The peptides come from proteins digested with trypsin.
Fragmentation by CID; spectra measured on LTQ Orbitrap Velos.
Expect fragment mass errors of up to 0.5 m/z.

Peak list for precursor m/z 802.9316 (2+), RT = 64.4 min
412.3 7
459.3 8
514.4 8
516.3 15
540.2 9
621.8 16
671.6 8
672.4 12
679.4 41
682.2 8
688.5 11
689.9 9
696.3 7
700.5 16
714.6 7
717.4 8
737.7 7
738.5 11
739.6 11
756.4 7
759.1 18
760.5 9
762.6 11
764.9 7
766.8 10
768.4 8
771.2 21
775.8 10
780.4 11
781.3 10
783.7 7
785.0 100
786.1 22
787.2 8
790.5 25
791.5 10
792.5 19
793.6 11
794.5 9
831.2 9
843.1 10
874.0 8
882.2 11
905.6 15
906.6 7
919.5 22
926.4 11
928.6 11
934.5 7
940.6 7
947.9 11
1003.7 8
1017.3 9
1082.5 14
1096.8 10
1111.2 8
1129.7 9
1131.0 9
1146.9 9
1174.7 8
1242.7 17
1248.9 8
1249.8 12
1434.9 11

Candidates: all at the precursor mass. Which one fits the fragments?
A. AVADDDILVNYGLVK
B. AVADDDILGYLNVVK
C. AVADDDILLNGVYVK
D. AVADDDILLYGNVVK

Answer: D
b and y ion matches: 7 for A, 9 for B, 9 for C and 12 for D.

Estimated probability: 99%
Ion assignments:
459.3,y4
516.3,y5
672.4,a7
679.4,y6
700.5,b7
792.5,y7
793.6,y7 iso1
905.6,y8
906.6,y8 iso1
1242.7,b12-H2O
1248.9,y11
1434.9,y13